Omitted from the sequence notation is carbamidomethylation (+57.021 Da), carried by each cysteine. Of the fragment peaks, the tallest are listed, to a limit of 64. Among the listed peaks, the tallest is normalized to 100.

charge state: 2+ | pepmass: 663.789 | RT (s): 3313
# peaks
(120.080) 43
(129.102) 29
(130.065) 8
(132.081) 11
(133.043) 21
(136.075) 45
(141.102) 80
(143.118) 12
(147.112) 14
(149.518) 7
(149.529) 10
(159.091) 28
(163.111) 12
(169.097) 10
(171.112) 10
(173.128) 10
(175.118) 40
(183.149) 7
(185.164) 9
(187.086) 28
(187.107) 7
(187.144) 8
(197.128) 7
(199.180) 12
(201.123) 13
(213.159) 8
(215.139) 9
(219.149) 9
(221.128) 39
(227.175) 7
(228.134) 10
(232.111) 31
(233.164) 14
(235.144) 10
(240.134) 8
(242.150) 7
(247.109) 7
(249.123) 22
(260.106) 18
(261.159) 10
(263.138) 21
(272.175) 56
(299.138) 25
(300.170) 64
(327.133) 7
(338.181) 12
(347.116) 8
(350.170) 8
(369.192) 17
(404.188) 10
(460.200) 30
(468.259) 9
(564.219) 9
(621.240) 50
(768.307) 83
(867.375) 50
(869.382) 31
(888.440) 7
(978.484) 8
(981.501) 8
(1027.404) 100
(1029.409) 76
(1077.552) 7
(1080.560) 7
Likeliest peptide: LWCVFGCGGDR (very high)
PTMs: only the fixed ones
Share of listed intensity explained: 46%
Bond coverage: 7 of 10
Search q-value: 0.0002
From protein: UDP-N-acetylmuramoyl-L-alanyl-D-glutamate--2,6-diaminopimelate ligase (murE, Q8X9Z2)
Residues: 380-390
Peak assignments:
  120.08 immonium F
  133.04 immonium C(cam)
  159.09 immonium W
  175.12 y1
  232.11 internal-CV-CO
  260.11 internal-CV
  272.18 a2
  300.17 b2
  347.12 internal-WC
  404.19 y4
  460.20 b3
  564.22 y5
  621.24 y6
  768.31 y7
  867.38 y8
  1027.40 y9

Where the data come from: Taxon: Escherichia coli. The sample: material: cells; medium: M9 minimal medium with glucose; extract: TCA-acetone protein extract, FASP tryptic digest; treatment: 13C-glucose labelling; dose: 5% 13C atom abundance. The peptides result from digestion with trypsin. How were the spectra acquired? On Orbitrap Fusion, using HCD.